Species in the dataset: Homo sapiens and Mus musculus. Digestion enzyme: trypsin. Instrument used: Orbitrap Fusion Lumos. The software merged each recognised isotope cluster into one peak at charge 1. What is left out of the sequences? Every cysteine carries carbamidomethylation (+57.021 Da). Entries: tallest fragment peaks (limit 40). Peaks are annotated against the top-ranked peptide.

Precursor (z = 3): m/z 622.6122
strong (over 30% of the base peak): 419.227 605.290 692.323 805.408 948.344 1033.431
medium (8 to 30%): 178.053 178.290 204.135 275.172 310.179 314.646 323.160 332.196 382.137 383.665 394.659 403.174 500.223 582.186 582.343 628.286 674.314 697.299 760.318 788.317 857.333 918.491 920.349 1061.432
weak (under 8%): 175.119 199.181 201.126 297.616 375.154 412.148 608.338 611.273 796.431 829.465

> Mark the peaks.
201.126 internal IS
204.135 y2
275.172 y3
314.646 b5(2+)
332.196 y4
394.659 b6(2+)
419.227 y5
500.223 b4
605.290 y7
611.273 y12-NH3(2+)
628.286 b5
674.314 y8-H2O
692.323 y8
760.318 a6
788.317 b6
805.408 y9
918.491 y10
920.349 a7
948.344 b7
1033.431 a8
1061.432 b8

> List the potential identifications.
{"NNRDQCCIISGESGAGK": "almost certain"}

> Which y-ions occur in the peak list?
y2, y3, y4, y5, y7, y8, y9 and y10.